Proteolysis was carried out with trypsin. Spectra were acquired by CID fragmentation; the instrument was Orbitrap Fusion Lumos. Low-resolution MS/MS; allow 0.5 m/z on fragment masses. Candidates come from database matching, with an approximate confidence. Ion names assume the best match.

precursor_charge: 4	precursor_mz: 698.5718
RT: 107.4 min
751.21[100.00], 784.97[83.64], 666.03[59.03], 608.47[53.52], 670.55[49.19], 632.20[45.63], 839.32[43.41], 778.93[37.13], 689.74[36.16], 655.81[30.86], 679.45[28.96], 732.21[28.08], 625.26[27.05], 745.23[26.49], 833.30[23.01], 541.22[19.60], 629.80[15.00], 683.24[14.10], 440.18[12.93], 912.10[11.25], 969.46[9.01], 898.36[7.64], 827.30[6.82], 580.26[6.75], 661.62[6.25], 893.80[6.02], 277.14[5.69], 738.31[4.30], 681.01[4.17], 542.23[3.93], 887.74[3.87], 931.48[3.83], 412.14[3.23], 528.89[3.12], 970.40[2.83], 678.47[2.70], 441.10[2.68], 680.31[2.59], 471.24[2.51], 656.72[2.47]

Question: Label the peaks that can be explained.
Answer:
471.24 y7++
528.89 y8++
670.55 y11++
912.10 y15++
608.47 y15+++
632.20 y16+++
655.81 y17+++
679.45 y18+++
732.21 y20+++
751.21 y21+++
784.97 y22+++
839.32 y23+++
277.14 b2+
440.18 b3+
541.22 b4+
827.30 b8+
898.36 b9+
580.26 b5-H2O+
738.31 b7-H2O+
412.14 a3+
969.46 b10+ or b19++
441.10 b3+ isotope
542.23 b4+ isotope

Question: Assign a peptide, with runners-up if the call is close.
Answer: [Acetyl]-AYYTGTGAAAPTERPADDSLEHYHR
Est. probability: 0.99

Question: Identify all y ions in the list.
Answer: y7, y8, y11, y15, y16, y17, y18, y20, y21, y22 and y23.

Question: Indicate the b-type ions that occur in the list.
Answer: b2, b3, b4, b8 and b9.